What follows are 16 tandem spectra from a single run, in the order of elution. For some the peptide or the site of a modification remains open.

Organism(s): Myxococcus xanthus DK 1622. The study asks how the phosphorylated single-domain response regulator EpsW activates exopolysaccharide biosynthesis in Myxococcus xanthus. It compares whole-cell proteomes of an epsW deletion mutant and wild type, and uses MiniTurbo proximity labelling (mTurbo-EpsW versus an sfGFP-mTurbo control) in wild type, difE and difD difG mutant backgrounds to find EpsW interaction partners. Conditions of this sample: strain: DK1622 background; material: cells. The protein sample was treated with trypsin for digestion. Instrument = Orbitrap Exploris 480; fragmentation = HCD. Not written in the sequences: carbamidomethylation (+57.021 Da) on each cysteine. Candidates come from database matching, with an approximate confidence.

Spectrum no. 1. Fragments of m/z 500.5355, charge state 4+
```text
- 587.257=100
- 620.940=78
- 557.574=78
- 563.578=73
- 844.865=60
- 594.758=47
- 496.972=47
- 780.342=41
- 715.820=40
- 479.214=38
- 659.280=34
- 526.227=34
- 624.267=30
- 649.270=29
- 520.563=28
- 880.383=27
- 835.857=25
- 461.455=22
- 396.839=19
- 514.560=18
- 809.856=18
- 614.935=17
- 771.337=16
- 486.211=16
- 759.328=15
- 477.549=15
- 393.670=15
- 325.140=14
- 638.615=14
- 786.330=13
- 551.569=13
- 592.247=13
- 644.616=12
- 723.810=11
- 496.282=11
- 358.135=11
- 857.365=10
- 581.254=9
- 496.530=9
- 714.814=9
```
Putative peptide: no confident match
Several fragments fit a peptide of similar m/z: AATAEELEHGHAHGPHDSH, 4+, precursor 501.47. Ions: y3+ 358.135, y5+ 592.247, y6+ 649.270, y7+ 786.330, y8+ 857.365

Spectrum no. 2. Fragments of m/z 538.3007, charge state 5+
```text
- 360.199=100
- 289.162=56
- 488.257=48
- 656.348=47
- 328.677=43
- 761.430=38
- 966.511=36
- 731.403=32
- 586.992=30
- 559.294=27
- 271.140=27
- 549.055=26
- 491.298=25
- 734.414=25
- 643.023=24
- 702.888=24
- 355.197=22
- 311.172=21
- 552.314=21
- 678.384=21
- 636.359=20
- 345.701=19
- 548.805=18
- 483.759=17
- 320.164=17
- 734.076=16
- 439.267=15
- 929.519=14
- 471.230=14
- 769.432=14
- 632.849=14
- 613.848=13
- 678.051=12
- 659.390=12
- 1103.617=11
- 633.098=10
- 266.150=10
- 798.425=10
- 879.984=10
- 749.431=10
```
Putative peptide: not identified

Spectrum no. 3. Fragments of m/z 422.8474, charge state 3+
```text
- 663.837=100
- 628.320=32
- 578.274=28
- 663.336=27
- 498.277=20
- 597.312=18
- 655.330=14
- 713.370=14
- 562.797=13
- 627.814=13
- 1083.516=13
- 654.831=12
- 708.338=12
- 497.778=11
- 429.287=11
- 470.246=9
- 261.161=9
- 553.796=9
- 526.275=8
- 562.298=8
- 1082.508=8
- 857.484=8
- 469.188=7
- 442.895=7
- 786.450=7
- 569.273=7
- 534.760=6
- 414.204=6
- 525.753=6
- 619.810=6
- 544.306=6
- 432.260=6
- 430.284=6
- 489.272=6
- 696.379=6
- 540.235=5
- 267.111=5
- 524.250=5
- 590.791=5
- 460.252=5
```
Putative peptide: unassigned

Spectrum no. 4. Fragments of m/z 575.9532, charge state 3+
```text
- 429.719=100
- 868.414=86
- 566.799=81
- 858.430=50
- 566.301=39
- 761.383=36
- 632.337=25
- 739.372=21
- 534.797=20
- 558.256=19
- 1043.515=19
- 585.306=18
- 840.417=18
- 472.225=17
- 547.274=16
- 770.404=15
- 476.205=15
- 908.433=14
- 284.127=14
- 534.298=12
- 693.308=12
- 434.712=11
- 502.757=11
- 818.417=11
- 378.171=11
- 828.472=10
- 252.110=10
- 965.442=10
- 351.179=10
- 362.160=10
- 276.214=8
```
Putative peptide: unidentified

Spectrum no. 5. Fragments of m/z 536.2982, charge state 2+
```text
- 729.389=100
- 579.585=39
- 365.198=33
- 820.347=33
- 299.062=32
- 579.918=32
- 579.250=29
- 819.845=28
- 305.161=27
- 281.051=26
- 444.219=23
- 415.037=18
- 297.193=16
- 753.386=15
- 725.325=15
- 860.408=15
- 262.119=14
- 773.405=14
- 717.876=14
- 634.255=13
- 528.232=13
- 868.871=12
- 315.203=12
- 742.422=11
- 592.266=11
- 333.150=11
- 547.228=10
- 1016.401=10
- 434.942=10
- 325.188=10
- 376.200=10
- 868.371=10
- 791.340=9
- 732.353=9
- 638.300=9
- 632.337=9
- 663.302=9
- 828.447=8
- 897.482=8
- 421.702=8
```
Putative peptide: VGSVPGVAETR - moderate
Interpreted peaks:
325.188	b4-H2O+
365.198	y7++
632.337	y6+
729.389	y7+

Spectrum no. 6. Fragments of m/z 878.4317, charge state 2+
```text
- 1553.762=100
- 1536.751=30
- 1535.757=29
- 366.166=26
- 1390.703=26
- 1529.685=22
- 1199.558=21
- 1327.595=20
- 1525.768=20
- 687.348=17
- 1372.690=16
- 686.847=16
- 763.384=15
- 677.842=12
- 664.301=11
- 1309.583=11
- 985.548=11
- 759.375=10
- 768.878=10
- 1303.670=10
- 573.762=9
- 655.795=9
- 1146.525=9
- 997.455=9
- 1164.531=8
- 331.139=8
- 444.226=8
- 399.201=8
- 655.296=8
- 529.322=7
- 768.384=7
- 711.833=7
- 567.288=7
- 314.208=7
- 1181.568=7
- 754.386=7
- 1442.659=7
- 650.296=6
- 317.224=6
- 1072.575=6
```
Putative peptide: no peptide assigned

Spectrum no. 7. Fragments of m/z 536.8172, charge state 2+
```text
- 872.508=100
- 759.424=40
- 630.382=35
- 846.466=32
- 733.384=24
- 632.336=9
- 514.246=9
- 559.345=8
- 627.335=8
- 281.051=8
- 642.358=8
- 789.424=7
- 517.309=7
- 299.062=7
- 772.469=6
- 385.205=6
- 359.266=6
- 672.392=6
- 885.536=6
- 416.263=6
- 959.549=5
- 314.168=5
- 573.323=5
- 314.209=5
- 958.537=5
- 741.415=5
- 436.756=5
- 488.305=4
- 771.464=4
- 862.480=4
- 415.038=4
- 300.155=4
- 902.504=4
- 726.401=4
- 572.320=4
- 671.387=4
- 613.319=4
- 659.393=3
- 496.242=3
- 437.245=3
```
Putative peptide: LLLTDTAGIR - high
Molecular formula: C47H85N13O15; Cleavages seen: 6 of 9; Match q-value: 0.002; Residues whose order the peaks leave open: A7-R10
Interpreted peaks:
416.263	y4+
517.309	y5+
632.336	y6+
733.384	y7+
846.466	y8+
959.549	y9+

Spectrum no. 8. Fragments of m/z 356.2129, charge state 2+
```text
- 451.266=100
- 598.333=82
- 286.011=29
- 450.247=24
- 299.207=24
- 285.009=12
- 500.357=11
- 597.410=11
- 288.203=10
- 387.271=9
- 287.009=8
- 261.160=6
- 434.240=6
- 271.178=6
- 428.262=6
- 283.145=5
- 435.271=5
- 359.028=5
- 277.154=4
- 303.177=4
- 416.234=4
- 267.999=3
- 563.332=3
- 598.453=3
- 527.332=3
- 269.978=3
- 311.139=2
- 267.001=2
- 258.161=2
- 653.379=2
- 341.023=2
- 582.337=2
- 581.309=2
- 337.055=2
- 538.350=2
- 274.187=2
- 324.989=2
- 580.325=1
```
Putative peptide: no peptide assigned

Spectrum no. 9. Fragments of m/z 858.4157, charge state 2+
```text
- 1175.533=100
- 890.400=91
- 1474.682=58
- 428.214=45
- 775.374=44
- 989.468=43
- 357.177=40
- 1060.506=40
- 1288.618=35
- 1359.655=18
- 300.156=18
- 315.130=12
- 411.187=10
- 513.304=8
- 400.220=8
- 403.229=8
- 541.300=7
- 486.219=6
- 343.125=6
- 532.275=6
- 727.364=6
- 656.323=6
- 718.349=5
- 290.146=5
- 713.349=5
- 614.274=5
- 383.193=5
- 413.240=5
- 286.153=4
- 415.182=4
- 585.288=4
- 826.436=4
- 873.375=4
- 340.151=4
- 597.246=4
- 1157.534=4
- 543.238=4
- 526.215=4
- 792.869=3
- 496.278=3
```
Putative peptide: no peptide assigned

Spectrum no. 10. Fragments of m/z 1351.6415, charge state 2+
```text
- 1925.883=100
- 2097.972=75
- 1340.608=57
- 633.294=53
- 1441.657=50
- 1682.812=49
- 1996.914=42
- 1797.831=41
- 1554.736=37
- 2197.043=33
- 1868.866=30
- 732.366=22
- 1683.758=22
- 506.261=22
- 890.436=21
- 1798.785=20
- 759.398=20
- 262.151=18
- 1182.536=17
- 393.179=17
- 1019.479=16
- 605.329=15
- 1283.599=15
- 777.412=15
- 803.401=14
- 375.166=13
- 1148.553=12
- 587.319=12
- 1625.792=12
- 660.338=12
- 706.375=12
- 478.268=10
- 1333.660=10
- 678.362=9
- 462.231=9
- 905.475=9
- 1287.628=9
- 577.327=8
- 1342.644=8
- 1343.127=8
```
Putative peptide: unassigned

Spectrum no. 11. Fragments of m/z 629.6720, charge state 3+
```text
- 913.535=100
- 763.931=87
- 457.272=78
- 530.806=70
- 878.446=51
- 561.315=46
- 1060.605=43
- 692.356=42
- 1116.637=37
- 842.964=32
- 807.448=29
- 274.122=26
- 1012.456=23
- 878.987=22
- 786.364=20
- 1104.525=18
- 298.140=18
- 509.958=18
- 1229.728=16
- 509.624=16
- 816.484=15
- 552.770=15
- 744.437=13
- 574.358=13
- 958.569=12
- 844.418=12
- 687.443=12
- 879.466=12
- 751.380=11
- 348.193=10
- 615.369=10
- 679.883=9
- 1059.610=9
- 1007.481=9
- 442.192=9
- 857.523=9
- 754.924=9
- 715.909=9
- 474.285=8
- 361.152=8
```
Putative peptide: not identified
Several fragments fit a peptide of similar m/z: TKDPTQDPEWMSLWR, 3+, precursor 630.63. Ions: y3+ 474.285, y4+ 561.315, y5+ 692.356, b7+ 786.364, y7+ 1007.481, b9+ 1012.456, y8+ 1104.525

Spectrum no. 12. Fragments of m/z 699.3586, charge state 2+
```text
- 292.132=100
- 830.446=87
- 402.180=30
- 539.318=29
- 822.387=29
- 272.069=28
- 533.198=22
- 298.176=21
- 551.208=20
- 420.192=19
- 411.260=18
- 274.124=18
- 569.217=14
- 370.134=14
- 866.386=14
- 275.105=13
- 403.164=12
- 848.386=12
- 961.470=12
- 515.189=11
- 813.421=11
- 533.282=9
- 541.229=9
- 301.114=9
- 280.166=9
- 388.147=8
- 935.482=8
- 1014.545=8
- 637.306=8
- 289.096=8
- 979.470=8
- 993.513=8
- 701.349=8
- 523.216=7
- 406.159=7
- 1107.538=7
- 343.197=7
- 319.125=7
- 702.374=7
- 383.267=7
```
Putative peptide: no confident match

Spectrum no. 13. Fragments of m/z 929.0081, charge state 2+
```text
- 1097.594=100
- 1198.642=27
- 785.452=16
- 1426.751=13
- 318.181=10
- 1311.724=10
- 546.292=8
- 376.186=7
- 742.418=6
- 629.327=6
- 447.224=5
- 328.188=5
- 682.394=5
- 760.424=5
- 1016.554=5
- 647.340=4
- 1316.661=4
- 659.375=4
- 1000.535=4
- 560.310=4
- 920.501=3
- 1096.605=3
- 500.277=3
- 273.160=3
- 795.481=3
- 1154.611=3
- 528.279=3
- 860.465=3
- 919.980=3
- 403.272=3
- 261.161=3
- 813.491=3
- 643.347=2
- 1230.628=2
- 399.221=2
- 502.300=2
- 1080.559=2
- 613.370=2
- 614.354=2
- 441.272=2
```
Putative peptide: no reliable match

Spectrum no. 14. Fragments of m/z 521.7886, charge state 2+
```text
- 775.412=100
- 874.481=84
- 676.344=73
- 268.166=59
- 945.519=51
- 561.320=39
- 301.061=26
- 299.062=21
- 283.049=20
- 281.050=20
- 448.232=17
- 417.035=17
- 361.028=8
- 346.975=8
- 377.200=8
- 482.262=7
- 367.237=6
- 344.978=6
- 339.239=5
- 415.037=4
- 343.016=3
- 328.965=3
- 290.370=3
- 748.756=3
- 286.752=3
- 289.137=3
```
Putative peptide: unknown

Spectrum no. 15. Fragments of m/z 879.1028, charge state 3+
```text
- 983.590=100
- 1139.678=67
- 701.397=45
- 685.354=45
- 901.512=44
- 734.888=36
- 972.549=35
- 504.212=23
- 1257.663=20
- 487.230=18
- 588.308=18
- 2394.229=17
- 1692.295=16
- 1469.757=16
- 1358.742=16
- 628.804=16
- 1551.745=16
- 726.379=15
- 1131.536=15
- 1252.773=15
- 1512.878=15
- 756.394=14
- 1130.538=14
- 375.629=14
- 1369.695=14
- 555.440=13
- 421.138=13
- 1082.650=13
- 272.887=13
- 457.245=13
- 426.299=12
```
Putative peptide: GPGQQTSVDFLM[Oxidation]TGDLASIIQEVGR - high
Molecular formula: C112H183N31O40S; Cleavages seen: 7 of 24; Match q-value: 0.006; Residues whose order the peaks leave open: G1-L11, G14-L16, S18-I19, Q21-R25
Interpreted peaks:
421.138	int(M[Oxidation]TGD)
588.308	y5+
701.397	y6+
901.512	y8+
972.549	y9+
1130.538	b11+
1131.536	b11+ isotope
1257.663	y12+
1358.742	y13+

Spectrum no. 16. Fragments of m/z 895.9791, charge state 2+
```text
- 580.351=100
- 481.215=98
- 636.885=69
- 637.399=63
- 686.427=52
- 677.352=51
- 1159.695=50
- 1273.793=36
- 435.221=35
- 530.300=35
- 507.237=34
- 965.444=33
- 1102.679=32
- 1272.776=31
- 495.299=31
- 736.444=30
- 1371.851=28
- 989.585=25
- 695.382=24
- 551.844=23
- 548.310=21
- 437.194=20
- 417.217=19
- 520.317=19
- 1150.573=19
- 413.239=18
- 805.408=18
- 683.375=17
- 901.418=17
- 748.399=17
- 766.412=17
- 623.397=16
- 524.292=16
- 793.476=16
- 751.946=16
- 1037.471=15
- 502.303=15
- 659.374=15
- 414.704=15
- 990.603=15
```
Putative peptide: no reliable match